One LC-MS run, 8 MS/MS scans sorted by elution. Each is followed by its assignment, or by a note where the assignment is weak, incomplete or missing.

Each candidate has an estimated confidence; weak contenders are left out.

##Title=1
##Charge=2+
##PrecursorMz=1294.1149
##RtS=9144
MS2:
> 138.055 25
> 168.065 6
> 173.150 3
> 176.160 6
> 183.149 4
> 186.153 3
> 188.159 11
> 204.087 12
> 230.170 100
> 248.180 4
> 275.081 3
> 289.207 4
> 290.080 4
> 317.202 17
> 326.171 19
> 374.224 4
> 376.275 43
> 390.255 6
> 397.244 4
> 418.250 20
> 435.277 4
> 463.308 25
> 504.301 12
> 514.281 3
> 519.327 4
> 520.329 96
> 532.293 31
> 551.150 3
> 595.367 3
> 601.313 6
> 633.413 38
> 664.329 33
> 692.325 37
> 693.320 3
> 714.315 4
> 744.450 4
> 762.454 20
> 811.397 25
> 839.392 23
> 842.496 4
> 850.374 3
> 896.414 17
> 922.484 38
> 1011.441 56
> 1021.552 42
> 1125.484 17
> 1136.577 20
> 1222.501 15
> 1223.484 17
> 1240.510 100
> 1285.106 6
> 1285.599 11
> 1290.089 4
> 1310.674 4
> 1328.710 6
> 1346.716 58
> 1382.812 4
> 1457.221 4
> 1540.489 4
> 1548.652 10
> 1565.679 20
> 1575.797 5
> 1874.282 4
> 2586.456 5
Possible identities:
#1 (+229.16)-STNC(+57.02)FGDNDPIDVC(+57.02)EIGSK(+229.16) isolated at M+1	firm
Modified residues: a TMT 6/10/11-plex tag on the N-terminus, carbamidomethylation on C4, carbamidomethylation on C14 and a TMT 6/10/11-plex tag on K19
Theoretical neutral mass: 2585.2143 Da
Bond coverage: 17 of 18
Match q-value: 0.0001
Species: Homo sapiens
Annotation: 230.170 (tag ion) | 275.081 (NC(+57.02) internal) | 289.207 (a1) | 290.080 (C(+57.02)E internal) | 317.202 (b1) | 326.171 (DPI internal) | 376.275 (y1) | 390.255 (a2) | 418.250 (b2) | 463.308 (y2) | 504.301 (a3) | 514.281 (b3-H2O) | 520.329 (y3) | 532.293 (b3) | 633.413 (y4) | 664.329 (a4) | 692.325 (b4) | 714.315 (PIDVC(+57.02)E internal) | 744.450 (y5-H2O) | 762.454 (y5) | 811.397 (a5) | 839.392 (b5) | 896.414 (b6) | 922.484 (y6) | 1011.441 (b7) | 1021.552 (y7) | 1125.484 (b8) | 1136.577 (y8) | 1222.501 (b9-H2O) | 1223.484 (b9-NH3) | 1240.510 (b9) | 1285.106 (precursor-NH3^2) | 1285.599 (precursor-NH3^2 isotope) | 1328.710 (y10-H2O) | 1346.716 (y10) | 1548.652 (b12-NH3) | 1565.679 (b12) | 1575.797 (y12)

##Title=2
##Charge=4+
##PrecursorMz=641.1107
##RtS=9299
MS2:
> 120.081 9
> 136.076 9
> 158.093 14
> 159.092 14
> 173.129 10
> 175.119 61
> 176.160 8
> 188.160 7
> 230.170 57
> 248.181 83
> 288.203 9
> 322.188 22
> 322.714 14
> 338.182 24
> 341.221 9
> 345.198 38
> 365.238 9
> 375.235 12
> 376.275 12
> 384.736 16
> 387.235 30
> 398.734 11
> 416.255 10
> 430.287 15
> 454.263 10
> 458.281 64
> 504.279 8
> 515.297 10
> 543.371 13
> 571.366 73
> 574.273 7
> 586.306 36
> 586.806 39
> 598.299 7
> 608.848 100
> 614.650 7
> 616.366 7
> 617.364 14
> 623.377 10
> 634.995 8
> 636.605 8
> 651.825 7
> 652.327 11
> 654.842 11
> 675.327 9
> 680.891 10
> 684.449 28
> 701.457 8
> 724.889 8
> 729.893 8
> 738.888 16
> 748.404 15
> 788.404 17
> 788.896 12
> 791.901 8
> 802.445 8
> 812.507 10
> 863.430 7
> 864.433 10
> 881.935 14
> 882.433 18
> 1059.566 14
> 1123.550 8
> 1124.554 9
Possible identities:
#1 (+229.16)-DLILQC(+57.02)LDDK(+229.16)DESIRLR isolated at M+1	firm
Modified residues: a TMT 6/10/11-plex tag on the N-terminus, carbamidomethylation on C6 and a TMT 6/10/11-plex tag on K10
Theoretical neutral mass: 2559.4096 Da
Bond coverage: 11 of 16
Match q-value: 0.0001
Species: Homo sapiens
Annotation: 158.093 (y1-NH3) | 175.119 (y1) | 230.170 (tag ion) | 288.203 (y2) | 322.714 (y5^2) | 345.198 (b1) | 387.235 (y6^2) | 430.287 (a2) | 454.263 (y9^3) | 458.281 (b2) | 543.371 (a3) | 571.366 (b3) | 623.377 (y8^2) | 636.605 (precursor-NH3^4) | 680.891 (y9^2) | 684.449 (b4) | 729.893 (y10-NH3^2) | 812.507 (b5)

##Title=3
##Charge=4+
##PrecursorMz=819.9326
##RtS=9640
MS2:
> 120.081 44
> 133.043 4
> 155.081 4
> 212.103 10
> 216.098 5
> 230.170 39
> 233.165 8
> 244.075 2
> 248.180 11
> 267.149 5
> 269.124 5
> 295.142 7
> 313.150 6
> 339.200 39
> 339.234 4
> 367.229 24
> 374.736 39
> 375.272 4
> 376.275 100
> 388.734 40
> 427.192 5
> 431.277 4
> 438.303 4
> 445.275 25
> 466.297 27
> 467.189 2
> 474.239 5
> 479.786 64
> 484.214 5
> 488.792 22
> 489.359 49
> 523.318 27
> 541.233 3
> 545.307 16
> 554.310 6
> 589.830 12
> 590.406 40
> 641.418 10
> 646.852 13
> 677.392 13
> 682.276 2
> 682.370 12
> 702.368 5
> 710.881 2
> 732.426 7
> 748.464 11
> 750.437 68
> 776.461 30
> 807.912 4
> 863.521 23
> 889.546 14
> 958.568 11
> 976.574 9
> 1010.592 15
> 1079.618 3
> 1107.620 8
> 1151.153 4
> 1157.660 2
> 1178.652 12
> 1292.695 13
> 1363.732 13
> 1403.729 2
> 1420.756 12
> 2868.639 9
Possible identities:
#1 (+229.16)-HVGPGVLSMANAGPNTNGSQFFIC(+57.02)TIK(+229.16) isolated at M+1	fair
#2 (+229.16)-HVGPGVLSMANAGPNTN(+0.98)GSQFFIC(+57.02)TIK(+229.16)	speculative
Species: Homo sapiens
Annotation, taking the likeliest candidate: 120.081 (imm. F) | 133.043 (imm. C(cam)) | 155.081 (GP internal) | 212.103 (PN internal) | 216.098 (NT internal) | 230.170 (tag ion) | 267.149 (FF-CO internal) | 269.124 (GPN internal) | 295.142 (FF internal) | 313.150 (PNT internal) | 339.200 (b5^2) | 339.234 (a1) | 367.229 (b1) | 376.275 (y1) | 388.734 (b6^2) | 427.192 (PNTN internal) | 438.303 (a2) | 445.275 (b7^2) | 466.297 (b2) | 479.786 (b8-H2O^2) | 484.214 (PNTNG internal) | 488.792 (b8^2) | 489.359 (y2) | 523.318 (b3) | 545.307 (b9-H2O^2) | 554.310 (b9^2) | 589.830 (b10^2) | 590.406 (y3) | 646.852 (b11^2) | 677.392 (b5) | 682.370 (b12^2) | 702.368 (b13-NH3^2) | 710.881 (b13^2) | 732.426 (y4-H2O) | 748.464 (a6) | 750.437 (y4) | 776.461 (b6) | 807.912 (b15-NH3^2) | 863.521 (y5) | 889.546 (b7) | 958.568 (b8-H2O) | 976.574 (b8) | 1010.592 (y6) | 1079.618 (a9) | 1107.620 (b9) | 1157.660 (y7) | 1178.652 (b10) | 1292.695 (b11) | 1363.732 (b12) | 1403.729 (b13-NH3) | 1420.756 (b13)

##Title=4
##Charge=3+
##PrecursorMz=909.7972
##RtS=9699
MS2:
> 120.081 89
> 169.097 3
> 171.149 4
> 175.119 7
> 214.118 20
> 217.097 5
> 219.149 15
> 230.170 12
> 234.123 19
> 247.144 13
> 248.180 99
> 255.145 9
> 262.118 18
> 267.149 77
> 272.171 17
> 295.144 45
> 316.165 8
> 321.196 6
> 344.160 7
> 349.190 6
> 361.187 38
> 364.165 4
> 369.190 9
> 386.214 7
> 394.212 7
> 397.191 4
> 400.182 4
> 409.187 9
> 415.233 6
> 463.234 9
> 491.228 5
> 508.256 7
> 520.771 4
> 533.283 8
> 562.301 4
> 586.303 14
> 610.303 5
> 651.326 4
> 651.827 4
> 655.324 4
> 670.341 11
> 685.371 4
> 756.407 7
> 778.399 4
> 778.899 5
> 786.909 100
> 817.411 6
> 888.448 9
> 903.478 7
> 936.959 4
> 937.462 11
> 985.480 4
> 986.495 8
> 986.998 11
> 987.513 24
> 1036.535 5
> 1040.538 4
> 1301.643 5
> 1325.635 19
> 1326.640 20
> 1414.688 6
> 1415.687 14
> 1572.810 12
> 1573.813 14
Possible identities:
#1 (+229.16)-FFVNFVVGQDPGSDVAFHFNPR isolated at M+2	good
Modified residues: a TMT 6/10/11-plex tag on the N-terminus
Theoretical neutral mass: 2724.3652 Da
Bond coverage: 8 of 21
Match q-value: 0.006
Species: Homo sapiens
Annotation: 120.081 (imm. F) | 175.119 (y1) | 230.170 (tag ion) | 255.145 (y2-NH3) | 272.171 (y2) | 361.187 (FVN internal) | 369.190 (y3-NH3) | 386.214 (y3) | 400.182 (VGQD internal) | 508.256 (FVNF internal) | 533.283 (y4) | 670.341 (y5) | 817.411 (y6) | 888.448 (y7) | 987.513 (y8) | 1325.635 (y12-H2O) | 1326.640 (y12-H2O isotope)

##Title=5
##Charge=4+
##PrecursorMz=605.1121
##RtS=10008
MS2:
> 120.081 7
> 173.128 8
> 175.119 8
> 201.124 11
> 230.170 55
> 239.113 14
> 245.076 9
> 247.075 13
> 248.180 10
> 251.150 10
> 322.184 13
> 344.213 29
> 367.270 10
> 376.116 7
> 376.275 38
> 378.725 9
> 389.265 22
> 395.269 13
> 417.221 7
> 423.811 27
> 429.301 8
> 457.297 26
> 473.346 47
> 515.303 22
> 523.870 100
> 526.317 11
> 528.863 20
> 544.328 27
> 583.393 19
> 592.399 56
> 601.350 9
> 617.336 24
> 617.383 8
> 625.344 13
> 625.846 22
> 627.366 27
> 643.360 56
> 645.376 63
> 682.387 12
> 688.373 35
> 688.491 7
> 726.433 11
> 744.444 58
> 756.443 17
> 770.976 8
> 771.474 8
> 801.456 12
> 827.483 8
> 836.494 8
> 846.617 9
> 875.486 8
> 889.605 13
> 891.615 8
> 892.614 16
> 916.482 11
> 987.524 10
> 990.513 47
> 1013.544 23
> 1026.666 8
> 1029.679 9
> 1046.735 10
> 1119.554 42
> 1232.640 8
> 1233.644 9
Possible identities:
#1 (+229.16)-NLSTVMDEIHTVLK(+229.16)K(+229.16) isolated at M+2	firm
Modified residues: a TMT 6/10/11-plex tag on the N-terminus, a TMT 6/10/11-plex tag on K14 and a TMT 6/10/11-plex tag on K15
Theoretical neutral mass: 2414.4176 Da
Bond coverage: 14 of 14
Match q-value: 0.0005
Species: Homo sapiens
Annotation: 173.128 (LS-CO internal) | 201.124 (LS internal) | 230.170 (tag ion) | 239.113 (HT internal) | 245.076 (DE internal) | 247.075 (MD internal) | 251.150 (IH internal) | 344.213 (b1) | 367.270 (y2^2) | 376.116 (MDE internal) | 376.275 (y1) | 395.269 (y6^3) | 423.811 (y3^2) | 429.301 (a2) | 457.297 (b2) | 473.346 (y4^2) | 523.870 (y5^2) | 526.317 (b3-H2O) | 544.328 (b3) | 583.393 (y6-H2O^2) | 592.399 (y6^2) | 617.383 (a4) | 627.366 (b4-H2O) | 645.376 (b4) | 726.433 (b5-H2O) | 744.444 (b5) | 770.976 (y9^2) | 771.474 (y9^2 isotope) | 827.483 (y10-H2O^2) | 836.494 (y10^2) | 846.617 (y3) | 875.486 (b6) | 990.513 (b7) | 1046.735 (y5) | 1119.554 (b8) | 1232.640 (b9) | 1233.644 (b9 isotope)

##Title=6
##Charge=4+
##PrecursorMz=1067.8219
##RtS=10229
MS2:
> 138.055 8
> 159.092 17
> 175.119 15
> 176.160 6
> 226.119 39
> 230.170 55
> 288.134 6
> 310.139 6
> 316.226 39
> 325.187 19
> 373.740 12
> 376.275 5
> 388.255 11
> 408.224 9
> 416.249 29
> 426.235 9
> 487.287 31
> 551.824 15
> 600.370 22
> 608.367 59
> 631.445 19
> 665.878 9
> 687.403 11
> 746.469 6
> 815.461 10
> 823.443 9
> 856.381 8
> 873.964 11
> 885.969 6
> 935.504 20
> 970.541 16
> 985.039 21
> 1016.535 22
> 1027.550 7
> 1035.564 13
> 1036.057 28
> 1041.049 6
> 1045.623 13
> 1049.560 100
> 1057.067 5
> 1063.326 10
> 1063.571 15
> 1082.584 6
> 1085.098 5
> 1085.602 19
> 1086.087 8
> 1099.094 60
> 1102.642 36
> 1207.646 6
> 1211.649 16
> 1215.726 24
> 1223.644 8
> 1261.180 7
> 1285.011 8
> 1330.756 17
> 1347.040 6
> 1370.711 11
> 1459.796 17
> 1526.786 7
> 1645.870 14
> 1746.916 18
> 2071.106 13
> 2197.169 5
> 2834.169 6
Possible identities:
#1 (+229.16)-WALSQSNPSALRETVVEVPQVTWEDIGGLEDVK(+229.16)R isolated at M+1	firm
Modified residues: a TMT 6/10/11-plex tag on the N-terminus and a TMT 6/10/11-plex tag on K33
Theoretical neutral mass: 4266.2690 Da
Bond coverage: 22 of 33
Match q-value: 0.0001
Species: Homo sapiens
Annotation: 159.092 (imm. W) | 175.119 (y1) | 226.119 (PQ internal) | 230.170 (tag ion) | 288.134 (TW internal) | 316.226 (y3^2) | 325.187 (VPQ internal) | 373.740 (y4^2) | 388.255 (a1) | 416.249 (b1) | 426.235 (PQVT internal) | 487.287 (b2) | 551.824 (y8^2) | 600.370 (b3) | 608.367 (y9^2) | 631.445 (y3) | 665.878 (y10^2) | 687.403 (b4) | 746.469 (y4) | 815.461 (b5) | 823.443 (y12^2) | 873.964 (y13^2) | 885.969 (b14^2) | 935.504 (b15^2) | 985.039 (b16^2) | 1016.535 (b7) | 1027.550 (y16-NH3^2) | 1036.057 (y16^2) | 1041.049 (b17-NH3^2) | 1045.623 (y7) | 1049.560 (b17^2) | 1063.326 (precursor-NH3^4) | 1063.571 (precursor-NH3^4 isotope) | 1099.094 (b18^2) | 1102.642 (y8) | 1211.649 (b20^2) | 1215.726 (y9) | 1261.180 (b21^2) | 1330.756 (y10) | 1459.796 (y11) | 1526.786 (b25^2) | 1645.870 (y12) | 1746.916 (y13) | 2071.106 (y16) | 2197.169 (b18)

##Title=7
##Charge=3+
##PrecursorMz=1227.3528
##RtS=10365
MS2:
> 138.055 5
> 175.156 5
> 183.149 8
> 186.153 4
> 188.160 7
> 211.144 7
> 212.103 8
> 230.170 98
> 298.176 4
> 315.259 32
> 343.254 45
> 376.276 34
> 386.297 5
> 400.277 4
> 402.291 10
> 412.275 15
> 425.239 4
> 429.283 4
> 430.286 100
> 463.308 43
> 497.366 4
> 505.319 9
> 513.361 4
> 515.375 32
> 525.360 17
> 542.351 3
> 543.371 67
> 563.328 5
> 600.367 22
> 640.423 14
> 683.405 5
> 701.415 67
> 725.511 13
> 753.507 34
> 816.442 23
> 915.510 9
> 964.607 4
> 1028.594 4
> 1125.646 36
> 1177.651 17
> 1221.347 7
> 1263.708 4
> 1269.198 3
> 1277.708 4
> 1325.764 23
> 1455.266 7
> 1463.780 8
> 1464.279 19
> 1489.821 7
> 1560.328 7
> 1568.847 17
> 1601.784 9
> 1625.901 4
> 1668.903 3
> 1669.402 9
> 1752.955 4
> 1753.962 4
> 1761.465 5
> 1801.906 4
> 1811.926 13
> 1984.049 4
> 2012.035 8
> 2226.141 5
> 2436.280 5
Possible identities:
#1 (+229.16)-ISLPLPNFSSLNLRETNLDSLPLVDTHSK(+229.16) isolated at M+1	firm
Modified residues: a TMT 6/10/11-plex tag on the N-terminus and a TMT 6/10/11-plex tag on K29
Theoretical neutral mass: 3678.0398 Da
Bond coverage: 15 of 28
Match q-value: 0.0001
Species: Homo sapiens
Annotation: 183.149 (LP-CO internal) | 211.144 (LP internal) | 212.103 (PN internal) | 230.170 (tag ion) | 298.176 (SLP internal) | 315.259 (a1) | 343.254 (b1) | 376.276 (y1) | 402.291 (a2) | 412.275 (b2-H2O) | 425.239 (PLVD internal) | 430.286 (b2) | 463.308 (y2) | 515.375 (a3) | 525.360 (b3-H2O) | 543.371 (b3) | 563.328 (y8^2) | 600.367 (y3) | 640.423 (b4) | 683.405 (y4-H2O) | 701.415 (y4) | 725.511 (a5) | 753.507 (b5) | 816.442 (y5) | 915.510 (y6) | 964.607 (b7) | 1028.594 (y7) | 1125.646 (y8) | 1177.651 (b19^2) | 1221.347 (precursor-NH3^3) | 1269.198 (b21-NH3^2) | 1277.708 (b21^2) | 1325.764 (y10) | 1455.266 (y24-NH3^2) | 1463.780 (y24^2) | 1464.279 (y24^2 isotope) | 1489.821 (b25^2) | 1560.328 (y26-NH3^2) | 1568.847 (y26^2) | 1668.903 (y28^2) | 1669.402 (y28^2 isotope)

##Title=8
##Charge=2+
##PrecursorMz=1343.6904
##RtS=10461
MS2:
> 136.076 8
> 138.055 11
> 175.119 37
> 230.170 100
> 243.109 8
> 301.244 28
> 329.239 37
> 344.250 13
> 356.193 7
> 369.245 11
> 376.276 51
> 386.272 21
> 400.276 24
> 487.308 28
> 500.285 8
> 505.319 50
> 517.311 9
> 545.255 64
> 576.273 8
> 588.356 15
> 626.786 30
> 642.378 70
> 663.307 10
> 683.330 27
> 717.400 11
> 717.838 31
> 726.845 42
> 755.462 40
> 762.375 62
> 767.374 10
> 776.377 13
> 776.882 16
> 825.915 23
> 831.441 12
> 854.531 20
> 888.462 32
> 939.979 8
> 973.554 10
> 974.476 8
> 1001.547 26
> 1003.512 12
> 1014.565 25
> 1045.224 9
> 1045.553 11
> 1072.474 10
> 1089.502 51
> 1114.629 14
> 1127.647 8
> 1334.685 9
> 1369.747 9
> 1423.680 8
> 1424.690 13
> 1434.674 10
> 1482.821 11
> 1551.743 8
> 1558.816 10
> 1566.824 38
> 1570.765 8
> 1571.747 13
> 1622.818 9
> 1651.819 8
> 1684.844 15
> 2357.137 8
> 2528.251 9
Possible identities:
#1 (+229.16)-VASTENGIIFGNIVYDVSGAASDR isolated at M+2	good
Modified residues: a TMT 6/10/11-plex tag on the N-terminus
Theoretical neutral mass: 2683.3656 Da
Bond coverage: 14 of 23
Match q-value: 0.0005
Species: Homo sapiens
Annotation: 136.076 (imm. Y) | 175.119 (y1) | 230.170 (tag ion) | 301.244 (a1) | 329.239 (b1) | 400.276 (b2) | 487.308 (b3) | 576.273 (y6) | 588.356 (b4) | 663.307 (y7) | 717.400 (b5) | 762.375 (y8) | 831.441 (b6) | 888.462 (b7) | 973.554 (a8) | 1001.547 (b8) | 1114.629 (b9) | 1423.680 (y14) | 1424.690 (y14 isotope)

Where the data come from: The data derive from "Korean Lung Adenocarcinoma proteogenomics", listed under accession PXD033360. Sample: Homo sapiens. Conditions of this sample: material: lung tissue; clinical group: never-smoker lung adenocarcinoma without EGFR or ALK alteration; extract: tryptic peptides, high-pH reversed-phase fraction, global proteome; fraction: 21. Digestion of the proteins employed trypsin. Which instrument and fragmentation? Q Exactive and HCD.